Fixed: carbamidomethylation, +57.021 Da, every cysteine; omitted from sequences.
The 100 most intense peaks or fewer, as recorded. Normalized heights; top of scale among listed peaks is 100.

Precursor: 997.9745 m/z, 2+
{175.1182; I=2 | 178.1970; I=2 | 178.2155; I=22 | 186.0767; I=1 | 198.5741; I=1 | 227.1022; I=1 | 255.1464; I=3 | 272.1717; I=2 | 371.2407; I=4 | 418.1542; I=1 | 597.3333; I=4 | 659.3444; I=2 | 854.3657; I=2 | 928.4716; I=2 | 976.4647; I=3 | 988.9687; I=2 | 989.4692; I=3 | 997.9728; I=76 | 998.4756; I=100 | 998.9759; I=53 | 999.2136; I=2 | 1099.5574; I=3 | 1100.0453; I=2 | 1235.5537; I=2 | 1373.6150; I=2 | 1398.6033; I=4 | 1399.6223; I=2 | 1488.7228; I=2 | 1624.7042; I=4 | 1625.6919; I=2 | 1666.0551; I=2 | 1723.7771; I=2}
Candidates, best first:
  SITCSENRTWYPEVPR: 90%
Elemental formula: C86H131N25O28S
Calculated monoisotopic mass: 1993.9316 Da
Mass error: +1.4 ppm
Share of listed intensity explained: 84%
Backbone bonds with an ion: 6 of 15
Measured neutral mass: 1993.934 Da
Order not shown by the fragments: S1-E6, N7-W10, P12-E13
Marked peaks: 175.1182 (y1) | 227.1022 (int. PE) | 255.1464 (y2-NH3) | 272.1717 (y2) | 371.2407 (y3) | 597.3333 (y5) | 659.3444 (y10 2+) | 928.4716 (y7-H2O) | 988.9687 (precursor-H2O 2+) | 989.4692 (precursor-NH3 2+) | 997.9728 (precursor 2+) | 998.4756 (precursor 2+ M+1) | 998.9759 (precursor 2+ M+2) | 1235.5537 (b10) | 1398.6033 (b11) | 1624.7042 (b13) | 1723.7771 (b14)

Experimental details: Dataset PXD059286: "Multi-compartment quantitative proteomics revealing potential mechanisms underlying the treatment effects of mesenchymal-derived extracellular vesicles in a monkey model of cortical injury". The material is from Macaca mulatta. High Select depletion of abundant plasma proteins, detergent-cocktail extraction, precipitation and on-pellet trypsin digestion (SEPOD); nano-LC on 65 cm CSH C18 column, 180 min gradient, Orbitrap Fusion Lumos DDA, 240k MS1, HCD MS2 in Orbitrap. The sample: material: depleted plasma; health: cortical injury of primary motor cortex; time: 14 days after injury (before second infusion). Enzymatic digestion was performed using trypsin. Mass spectrometer Orbitrap Fusion Lumos, fragmentation HCD.